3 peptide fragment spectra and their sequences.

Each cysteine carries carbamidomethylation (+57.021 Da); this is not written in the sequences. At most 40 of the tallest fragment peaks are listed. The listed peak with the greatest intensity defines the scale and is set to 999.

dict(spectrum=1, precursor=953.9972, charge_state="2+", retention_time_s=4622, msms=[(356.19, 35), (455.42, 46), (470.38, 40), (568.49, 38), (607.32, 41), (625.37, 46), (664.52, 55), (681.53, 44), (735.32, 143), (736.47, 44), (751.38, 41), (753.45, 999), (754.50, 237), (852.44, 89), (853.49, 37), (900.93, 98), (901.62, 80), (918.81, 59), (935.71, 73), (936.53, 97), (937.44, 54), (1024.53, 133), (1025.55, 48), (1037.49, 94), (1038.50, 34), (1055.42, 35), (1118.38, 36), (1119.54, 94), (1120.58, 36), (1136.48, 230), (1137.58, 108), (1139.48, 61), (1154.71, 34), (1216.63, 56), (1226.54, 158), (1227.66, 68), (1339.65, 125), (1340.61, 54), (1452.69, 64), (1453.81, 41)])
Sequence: NLQVIISDATVPGEGEHK
Reliability: 0.99
Modified residues: none
Elemental formula: C82H135N23O29
Backbone bonds with an ion: 9 of 17
Protein's organism: Saccharomyces cerevisiae
Explained peaks:
470.38: y4
753.45: y7
852.44: y8
1024.53: y10
1139.48: y11
1226.54: y12
1339.65: y13
1452.69: y14
356.19: b3
455.42: b4
568.49: b5
681.53: b6
1154.71: b11
735.32: y7-H2O
664.52: b6-NH3
751.38: b7-NH3
936.53: b9-H2O
1037.49: b10-H2O
736.47: y7-H2O iso1
754.50: y7 iso1
853.49: y8 iso1
1025.55: y10 iso1
1227.66: y12 iso1
1340.61: y13 iso1
1453.81: y14 iso1

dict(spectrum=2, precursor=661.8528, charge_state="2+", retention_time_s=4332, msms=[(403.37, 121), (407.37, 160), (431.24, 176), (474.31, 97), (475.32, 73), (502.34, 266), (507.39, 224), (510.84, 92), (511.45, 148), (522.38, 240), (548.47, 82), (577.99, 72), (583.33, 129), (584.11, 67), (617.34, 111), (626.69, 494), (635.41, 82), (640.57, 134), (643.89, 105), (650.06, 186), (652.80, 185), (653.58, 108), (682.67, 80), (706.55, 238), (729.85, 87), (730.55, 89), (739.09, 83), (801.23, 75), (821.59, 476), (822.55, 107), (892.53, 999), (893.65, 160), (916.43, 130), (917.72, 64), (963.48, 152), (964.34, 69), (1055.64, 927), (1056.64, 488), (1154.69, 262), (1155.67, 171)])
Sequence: APVYADAIDFIK
Reliability: 0.99
Modified residues: none
Elemental formula: C63H95N13O18
Backbone bonds with an ion: 9 of 11
Protein's organism: Saccharomyces cerevisiae
Explained peaks:
407.37: y3
522.38: y4
635.41: y5
706.55: y6
821.59: y7
892.53: y8
1055.64: y9
1154.69: y10
577.99: y10 2+
626.69: y11 2+
431.24: b4
502.34: b5
617.34: b6
916.43: b9
403.37: a4
474.31: a5
652.80: parent-H2O 2+
822.55: y7 iso1
893.65: y8 iso1
1056.64: y9 iso1
1155.67: y10 iso1

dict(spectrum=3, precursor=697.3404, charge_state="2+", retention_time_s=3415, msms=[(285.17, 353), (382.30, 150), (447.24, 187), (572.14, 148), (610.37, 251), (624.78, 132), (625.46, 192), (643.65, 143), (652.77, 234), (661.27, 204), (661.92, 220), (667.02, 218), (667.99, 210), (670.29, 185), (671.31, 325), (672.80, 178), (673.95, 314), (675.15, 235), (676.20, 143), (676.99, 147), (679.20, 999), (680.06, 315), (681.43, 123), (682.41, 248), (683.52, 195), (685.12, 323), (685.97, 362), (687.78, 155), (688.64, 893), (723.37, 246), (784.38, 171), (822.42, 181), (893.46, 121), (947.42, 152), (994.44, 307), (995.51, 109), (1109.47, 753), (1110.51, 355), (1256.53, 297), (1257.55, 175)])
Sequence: HFDTAVLYGNEK
Reliability: 0.99
Modified residues: none
Elemental formula: C63H92N16O20
Backbone bonds with an ion: 8 of 11
Protein's organism: Saccharomyces cerevisiae
Explained peaks:
447.24: y4
610.37: y5
723.37: y6
822.42: y7
893.46: y8
994.44: y9
1109.47: y10
1256.53: y11
285.17: b2
572.14: b5
671.31: b6
784.38: b7
947.42: b8
382.30: b3-H2O
688.64: parent-H2O 2+
995.51: y9 iso1
1110.51: y10 iso1
1257.55: y11 iso1

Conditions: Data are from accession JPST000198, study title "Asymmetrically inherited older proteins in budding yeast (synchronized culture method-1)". Sampled organism(s): Saccharomyces cerevisiae. The study looks for older proteins that are asymmetrically kept by budding yeast mother cells during division. Cells were synchronized in G1 with alpha-factor mating pheromone, then grown through one cycle while newly made proteins were labelled with a stable isotope amino acid. Mother and daughter cells were then separated and analysed in three datasets, each split into fractions. Protease for the digest: trypsin. Run on LTQ Orbitrap. MS2 resolution: low (0.5 m/z tolerance).